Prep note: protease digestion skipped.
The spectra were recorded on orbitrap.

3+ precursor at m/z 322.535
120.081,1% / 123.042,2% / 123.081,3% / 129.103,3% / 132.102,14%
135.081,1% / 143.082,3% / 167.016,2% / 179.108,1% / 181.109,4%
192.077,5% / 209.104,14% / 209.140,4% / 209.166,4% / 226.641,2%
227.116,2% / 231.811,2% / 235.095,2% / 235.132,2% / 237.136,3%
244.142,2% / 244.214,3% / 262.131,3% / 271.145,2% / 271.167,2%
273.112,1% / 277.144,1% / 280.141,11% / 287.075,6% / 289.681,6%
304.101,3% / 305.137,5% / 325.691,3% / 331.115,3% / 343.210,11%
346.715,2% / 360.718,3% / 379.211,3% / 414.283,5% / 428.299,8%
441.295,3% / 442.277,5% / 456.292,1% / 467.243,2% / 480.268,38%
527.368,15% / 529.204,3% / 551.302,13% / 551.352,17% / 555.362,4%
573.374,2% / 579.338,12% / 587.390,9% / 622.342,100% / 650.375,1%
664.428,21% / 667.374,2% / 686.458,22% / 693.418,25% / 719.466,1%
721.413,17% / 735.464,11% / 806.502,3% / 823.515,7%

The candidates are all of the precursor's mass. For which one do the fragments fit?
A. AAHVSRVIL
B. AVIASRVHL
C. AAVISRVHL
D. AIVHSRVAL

A fits best.

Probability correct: 0.99
Identified fragments: b6 (622.342), internal HVSR (480.268), a7 (693.418), y6 (686.458), b7 (721.413), y1 (132.102), internal VSR (343.210), b3 (280.141), y5 (587.390), y7 (823.515), internal VSRV (442.277), b3-18 (262.131), b4 (379.211), b2 (143.082), internal SRVI (456.292)